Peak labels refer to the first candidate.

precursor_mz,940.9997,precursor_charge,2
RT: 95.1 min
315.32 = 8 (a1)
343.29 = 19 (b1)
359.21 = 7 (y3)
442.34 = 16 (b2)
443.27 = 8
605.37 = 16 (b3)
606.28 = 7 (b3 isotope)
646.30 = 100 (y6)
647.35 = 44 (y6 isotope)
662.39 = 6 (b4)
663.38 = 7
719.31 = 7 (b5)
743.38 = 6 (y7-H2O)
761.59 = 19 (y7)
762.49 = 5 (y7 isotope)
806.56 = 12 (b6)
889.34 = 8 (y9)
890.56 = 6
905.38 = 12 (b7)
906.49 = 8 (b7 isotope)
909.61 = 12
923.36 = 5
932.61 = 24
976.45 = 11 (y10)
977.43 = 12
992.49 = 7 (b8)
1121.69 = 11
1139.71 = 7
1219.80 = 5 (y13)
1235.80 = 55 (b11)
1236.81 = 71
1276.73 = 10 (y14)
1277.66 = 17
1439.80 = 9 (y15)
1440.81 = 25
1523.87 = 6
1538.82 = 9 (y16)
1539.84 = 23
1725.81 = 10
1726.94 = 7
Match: [+229.1629]-IVYGGSVSGAN[+0.9840]SAELAR - 0.98
PTMs: a TMT 6/10/11-plex tag on the N-terminus and deamidation on N11
Calculated monoisotopic mass: 1879.9842 Da
Backbone bonds with an ion: 11 of 16
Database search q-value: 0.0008
Neutral mass: 1879.985 Da

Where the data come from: The sample comes from Paratrimastix pyriformis. Experimental condition: material: cells; tmt channels: differential centrifugation subcellular fractions (LOPIT). Peptides were generated by digestion with trypsin. Recorded with CID fragmentation (instrument: Orbitrap Fusion). Expect fragment mass errors of up to 0.5 m/z.